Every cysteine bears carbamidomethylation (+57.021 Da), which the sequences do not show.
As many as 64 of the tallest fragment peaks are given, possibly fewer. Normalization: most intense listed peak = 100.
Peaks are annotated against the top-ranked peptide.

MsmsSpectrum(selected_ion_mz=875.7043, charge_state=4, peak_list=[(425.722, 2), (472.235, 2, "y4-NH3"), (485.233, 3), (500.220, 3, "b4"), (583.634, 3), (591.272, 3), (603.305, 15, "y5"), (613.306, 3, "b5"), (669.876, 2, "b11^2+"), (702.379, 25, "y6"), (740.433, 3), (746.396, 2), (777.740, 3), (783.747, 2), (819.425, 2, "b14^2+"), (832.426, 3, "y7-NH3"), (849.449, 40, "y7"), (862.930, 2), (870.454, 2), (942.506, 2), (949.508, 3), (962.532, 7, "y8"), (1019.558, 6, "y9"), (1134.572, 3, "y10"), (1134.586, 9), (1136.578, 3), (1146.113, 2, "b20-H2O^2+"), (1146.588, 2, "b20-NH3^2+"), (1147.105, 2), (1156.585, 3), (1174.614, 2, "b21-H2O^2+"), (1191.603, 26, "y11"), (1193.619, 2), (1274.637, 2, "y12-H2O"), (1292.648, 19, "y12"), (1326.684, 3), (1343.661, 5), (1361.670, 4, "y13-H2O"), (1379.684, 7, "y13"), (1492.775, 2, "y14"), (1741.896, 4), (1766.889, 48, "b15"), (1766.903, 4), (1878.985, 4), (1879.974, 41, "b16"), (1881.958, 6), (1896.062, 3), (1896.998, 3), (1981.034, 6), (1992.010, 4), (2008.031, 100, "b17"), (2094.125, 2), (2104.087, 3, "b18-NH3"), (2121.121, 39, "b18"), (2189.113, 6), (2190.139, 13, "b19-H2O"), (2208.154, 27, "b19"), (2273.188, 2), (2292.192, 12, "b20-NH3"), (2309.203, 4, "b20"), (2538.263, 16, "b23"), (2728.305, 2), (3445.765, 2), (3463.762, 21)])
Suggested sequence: SFQHLLQTLNRPDSELQLSTGN(+0.98)GLFVNNDLK
Match confidence: 0.99
Other possibilities: -
Mass error: +3.9 ppm | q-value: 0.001 | Precursor neutral mass: 3498.788 Da | Residues whose order the peaks leave open: S1-H4, L6-R11, P12-S14, N27-K31

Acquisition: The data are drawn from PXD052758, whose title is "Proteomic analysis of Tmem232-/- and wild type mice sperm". Organism of origin: Mus musculus. The study asks how loss of the transmembrane protein TMEM232 causes immotile, malformed sperm and male infertility in mice. Sperm from caudal epididymides of three Tmem232 knockout and three wild-type adult mice were compared by TMT-labelled quantitative proteomics. The sample: material: sperm from caudal epididymis; time: 8 weeks old; multiplexed genotypes: Tmem232 knockout and wild type. The digest was prepared with trypsin. Instrument of acquisition: timsTOF Pro. Where isotope peaks gave a fragment's charge, it was converted to its singly charged m/z.